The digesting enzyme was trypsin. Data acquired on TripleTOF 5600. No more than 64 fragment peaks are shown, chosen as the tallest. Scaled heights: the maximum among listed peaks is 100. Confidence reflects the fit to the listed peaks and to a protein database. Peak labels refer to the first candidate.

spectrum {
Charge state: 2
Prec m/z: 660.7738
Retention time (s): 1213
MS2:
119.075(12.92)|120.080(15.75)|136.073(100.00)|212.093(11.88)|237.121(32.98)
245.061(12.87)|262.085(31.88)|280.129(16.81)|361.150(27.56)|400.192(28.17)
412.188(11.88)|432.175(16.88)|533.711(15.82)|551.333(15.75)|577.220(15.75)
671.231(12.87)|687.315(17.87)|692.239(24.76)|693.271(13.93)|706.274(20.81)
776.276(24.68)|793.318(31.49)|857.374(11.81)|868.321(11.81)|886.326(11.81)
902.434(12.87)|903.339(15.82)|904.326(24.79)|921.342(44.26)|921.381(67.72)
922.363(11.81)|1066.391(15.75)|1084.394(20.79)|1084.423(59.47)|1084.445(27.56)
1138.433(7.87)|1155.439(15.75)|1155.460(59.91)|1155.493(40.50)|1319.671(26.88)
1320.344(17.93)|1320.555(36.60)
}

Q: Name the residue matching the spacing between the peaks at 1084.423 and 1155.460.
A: Delta = 71.037; match: alanine (A) (residue mass 71.037).

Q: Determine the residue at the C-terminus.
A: Phenylalanine (F)

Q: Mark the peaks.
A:
237.121	y2 +AF
400.192	y3 +Y
262.085	b2 +M[Oxidation]N
361.150	b3 +V
577.220	b5 +DT
793.318	b7 +DT
1084.423	b9 +QY
1155.460	b10 +A
1155.493	y10-H2O
245.061	b2-NH3
776.276	b7-NH3
903.339	b8-H2O
904.326	b8-NH3
1138.433	b10-NH3
120.080	Imm-F
136.073	Imm-Y

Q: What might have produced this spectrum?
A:
1. M[Oxidation]NVDTDTQYAF	99%

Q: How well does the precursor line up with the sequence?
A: The error is -0.7 ppm relative to the theoretical m/z of 660.7743.

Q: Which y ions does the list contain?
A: y2 and y3.